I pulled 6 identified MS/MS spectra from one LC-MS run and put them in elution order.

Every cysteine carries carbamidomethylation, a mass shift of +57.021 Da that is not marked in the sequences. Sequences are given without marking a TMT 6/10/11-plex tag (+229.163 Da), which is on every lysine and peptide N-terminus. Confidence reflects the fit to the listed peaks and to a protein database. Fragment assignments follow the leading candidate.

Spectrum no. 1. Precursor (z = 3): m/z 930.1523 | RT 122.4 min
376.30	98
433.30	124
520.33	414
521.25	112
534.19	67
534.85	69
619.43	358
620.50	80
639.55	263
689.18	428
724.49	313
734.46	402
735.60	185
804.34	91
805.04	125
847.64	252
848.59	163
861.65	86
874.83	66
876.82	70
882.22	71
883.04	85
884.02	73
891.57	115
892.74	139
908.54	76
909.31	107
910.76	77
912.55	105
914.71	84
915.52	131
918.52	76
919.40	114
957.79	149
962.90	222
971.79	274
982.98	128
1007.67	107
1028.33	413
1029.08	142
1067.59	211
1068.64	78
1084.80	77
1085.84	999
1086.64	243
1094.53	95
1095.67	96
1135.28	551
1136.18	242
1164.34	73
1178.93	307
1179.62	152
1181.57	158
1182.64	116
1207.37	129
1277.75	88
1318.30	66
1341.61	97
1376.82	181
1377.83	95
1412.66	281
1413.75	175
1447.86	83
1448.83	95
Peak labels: 376.30 y1+ +K | 433.30 y2+ +G | 520.33 y3+ +S | 619.43 y4+ +V | 734.46 y5+ +D | 847.64 y6+ +L | 1094.53 y8+ +SC | 1181.57 y9+ +S | 1341.61 y10+ +C | 1412.66 y11+ +A | 861.65 y14++ +PLV | 1067.59 b6+ | 534.19 b6++ | 1277.75 b8+ +PL | 639.55 b8++ | 1376.82 b9+ +V | 689.18 b9++ | 1447.86 b10+ +A | 724.49 b10++ | 891.57 b13++ +CSS | 971.79 b14++ +C | 1028.33 b15++ +L | 1085.84 b16++ +D | 1135.28 b17++ +V | 1178.93 b18++ +S | 1207.37 b19++ +G | 1007.67 y16++ or y7+ | 521.25 y3+ isotope | 620.50 y4+ isotope | 735.60 y5+ isotope | 848.59 y6+ isotope | 1068.64 b6+ isotope | 1182.64 y9+ isotope | 1377.83 b9+ isotope | 1413.75 y11+ isotope
Candidates:
  FRIEYEPLVACSSCLDVSGK (confidence 99%)

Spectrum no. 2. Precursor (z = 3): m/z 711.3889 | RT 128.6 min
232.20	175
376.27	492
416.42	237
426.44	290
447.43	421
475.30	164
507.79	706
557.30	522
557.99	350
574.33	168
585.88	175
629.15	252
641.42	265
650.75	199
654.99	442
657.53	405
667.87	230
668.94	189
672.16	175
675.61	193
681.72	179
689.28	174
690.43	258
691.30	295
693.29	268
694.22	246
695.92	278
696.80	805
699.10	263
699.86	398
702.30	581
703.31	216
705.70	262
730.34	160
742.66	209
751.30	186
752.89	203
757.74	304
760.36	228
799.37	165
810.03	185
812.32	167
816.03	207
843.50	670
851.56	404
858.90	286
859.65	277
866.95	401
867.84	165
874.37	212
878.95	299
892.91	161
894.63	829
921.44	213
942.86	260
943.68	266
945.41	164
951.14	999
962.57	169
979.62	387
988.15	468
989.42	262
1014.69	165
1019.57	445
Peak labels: 232.20 y2+ +GR | 416.42 y4+ +AL | 760.36 y7+ +SQE | 962.57 y9+ +SD | 1019.57 y10+ +G | 641.42 y12++ +YV | 851.56 b6+ | 1014.69 b7+ +Y | 585.88 b9++ +VG | 730.34 b12++ +SDS | 894.63 b15++ +QEA | 951.14 b16++ +L | 979.62 b17++ +G | 858.90 b14++ or y16-H2O++ | 705.70 prec-H2O+++
Candidates:
  APNILLYVGSDSQEALGR (confidence 90%)

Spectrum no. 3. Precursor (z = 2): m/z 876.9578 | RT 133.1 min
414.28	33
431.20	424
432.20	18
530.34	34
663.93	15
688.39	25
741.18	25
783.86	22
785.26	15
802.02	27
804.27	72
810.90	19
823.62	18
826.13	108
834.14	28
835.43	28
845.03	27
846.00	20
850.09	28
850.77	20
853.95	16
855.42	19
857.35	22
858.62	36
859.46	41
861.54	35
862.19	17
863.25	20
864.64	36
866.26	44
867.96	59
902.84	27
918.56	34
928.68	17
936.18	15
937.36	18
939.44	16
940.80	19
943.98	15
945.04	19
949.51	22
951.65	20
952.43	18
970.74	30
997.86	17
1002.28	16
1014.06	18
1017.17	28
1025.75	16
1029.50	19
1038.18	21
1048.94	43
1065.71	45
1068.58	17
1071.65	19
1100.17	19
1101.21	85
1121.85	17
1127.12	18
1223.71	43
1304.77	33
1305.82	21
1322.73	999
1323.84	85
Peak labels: 431.20 y4+ | 530.34 y5+ +V | 688.39 y7+ +GT | 835.43 y8+ +F | 949.51 y9+ +N | 918.56 b7+ | 1065.71 b8+ +F | 1223.71 b10+ +GT | 1322.73 b11+ +V | 414.28 y4-NH3+ | 1304.77 b11-H2O+ | 867.96 prec-H2O++ | 432.20 y4+ isotope | 1323.84 b11+ isotope
Candidates:
  GVLSAFNFGTVPSNN (confidence 90%)

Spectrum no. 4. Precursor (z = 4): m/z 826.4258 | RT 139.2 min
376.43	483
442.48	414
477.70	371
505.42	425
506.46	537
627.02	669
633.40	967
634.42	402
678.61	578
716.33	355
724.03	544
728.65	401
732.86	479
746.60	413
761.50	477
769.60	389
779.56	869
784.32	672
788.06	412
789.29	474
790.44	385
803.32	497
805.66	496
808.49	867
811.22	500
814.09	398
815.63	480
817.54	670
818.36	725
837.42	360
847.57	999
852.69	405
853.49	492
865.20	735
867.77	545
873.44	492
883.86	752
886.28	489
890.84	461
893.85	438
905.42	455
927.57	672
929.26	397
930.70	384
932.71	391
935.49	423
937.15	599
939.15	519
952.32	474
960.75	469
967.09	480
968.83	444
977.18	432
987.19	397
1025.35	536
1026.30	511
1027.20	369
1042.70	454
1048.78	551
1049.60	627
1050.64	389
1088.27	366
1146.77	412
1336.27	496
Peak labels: 376.43 y1+ +K | 505.42 y2+ +E | 633.40 y3+ +Q | 746.60 y4+ +I | 932.71 y5+ +W | 1146.77 y17++ | 865.20 b14++ | 929.26 b15++ +Q | 968.83 y14++ or b16-H2O++ | 634.42 y3+ isotope
Candidates:
  VLQEALAGQLDSNCQPMATNWIQEK (confidence 99%)

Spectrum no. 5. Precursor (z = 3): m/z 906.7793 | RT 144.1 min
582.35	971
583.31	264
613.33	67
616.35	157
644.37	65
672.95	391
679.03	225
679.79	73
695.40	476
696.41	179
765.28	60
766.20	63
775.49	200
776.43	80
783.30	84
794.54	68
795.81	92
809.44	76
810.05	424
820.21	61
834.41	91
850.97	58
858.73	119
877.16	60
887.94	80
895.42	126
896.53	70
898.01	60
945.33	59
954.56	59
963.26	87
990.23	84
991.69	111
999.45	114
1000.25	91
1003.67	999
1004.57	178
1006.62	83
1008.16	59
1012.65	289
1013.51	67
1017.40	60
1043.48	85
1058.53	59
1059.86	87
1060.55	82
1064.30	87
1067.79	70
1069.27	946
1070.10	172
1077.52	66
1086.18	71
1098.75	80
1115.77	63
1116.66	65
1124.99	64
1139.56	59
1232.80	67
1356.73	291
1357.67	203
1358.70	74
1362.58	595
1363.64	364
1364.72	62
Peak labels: 582.35 y4+ | 695.40 y5+ +I | 794.54 y6+ +V | 895.42 y7+ +T | 1058.53 y8+ +Y | 1356.73 y12+ | 679.03 y12++ | 765.28 b5+ | 999.45 b7+ +SF | 1362.58 b10+ +YSL | 963.26 b16++ | 1012.65 b17++ +V | 1069.27 b18++ +I | 834.41 b6-H2O+ | 1003.67 b17-H2O++ | 583.31 y4+ isotope | 696.41 y5+ isotope | 896.53 y7+ isotope | 1357.67 y12+ isotope | 1363.64 b10+ isotope
Candidates:
  EDGSFSFYSLPSGGYTVIPFYR (confidence 90%)

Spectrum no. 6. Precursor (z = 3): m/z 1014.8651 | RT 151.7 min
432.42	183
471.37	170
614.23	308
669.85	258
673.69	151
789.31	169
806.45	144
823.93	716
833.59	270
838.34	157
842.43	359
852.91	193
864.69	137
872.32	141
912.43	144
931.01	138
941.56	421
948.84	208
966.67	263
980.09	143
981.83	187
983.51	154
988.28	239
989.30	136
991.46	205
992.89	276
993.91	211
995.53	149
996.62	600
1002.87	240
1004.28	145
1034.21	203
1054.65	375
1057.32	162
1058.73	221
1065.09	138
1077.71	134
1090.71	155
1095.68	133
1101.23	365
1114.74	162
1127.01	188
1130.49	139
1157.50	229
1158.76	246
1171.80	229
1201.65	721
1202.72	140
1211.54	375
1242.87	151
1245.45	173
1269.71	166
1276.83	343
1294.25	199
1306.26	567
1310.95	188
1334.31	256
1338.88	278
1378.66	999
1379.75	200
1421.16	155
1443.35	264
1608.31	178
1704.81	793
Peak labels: 996.62 y10+ | 1095.68 y11+ +V | 1378.66 y13+ +PW | 1704.81 y16+ +PTQ | 852.91 y16++ | 1101.23 y20++ | 1158.76 y21++ +D | 614.23 b4+ | 842.43 b6+ +LD | 941.56 b7+ +V | 471.37 b7++ | 1054.65 b8+ +I | 1201.65 b9+ +F | 1338.88 b10+ +H | 669.85 b10++ | 1306.26 b22++ | 912.43 y17-H2O++ | 823.93 b13-H2O++ | 1202.72 b9+ isotope | 1379.75 y13+ isotope
Candidates:
  DLGVLDVIFHPTQPWVFSSGADGTVR (confidence 90%)

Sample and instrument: The sample under study is from Homo sapiens. The protein sample was treated with trypsin for digestion. Tandem mass spectra were obtained on Orbitrap Fusion Lumos by means of CID fragmentation. Fragment m/z values are accurate only to about 0.5.